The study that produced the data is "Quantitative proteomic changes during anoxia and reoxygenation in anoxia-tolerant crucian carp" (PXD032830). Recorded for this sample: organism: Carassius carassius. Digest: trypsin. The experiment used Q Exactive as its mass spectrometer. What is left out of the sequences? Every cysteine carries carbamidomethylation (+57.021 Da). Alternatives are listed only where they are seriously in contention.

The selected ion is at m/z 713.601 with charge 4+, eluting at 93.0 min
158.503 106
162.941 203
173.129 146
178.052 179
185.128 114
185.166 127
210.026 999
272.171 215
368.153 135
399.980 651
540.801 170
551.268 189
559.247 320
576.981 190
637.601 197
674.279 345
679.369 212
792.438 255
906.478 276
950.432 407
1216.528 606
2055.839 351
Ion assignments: 551.27 -> y5 | 679.37 -> y6 +K | 792.44 -> y7 +L | 906.48 -> y8 +N | 559.25 -> b5 | 674.28 -> b6 +D | 950.43 -> b8 +LY | 1216.53 -> b10 +HE
Hits:
1. TREGN(deam)DLYHEMIESGVINLKDTTSK	high
Formula: C120H195N33O45S
Calculated mass: 2850.3706 Da
Matched intensity: 41%
Neutral mass: 2850.375 Da
Stretches of unproven order: T1-N5, L7-Y8, H9-E10, M11-I17, D21-K25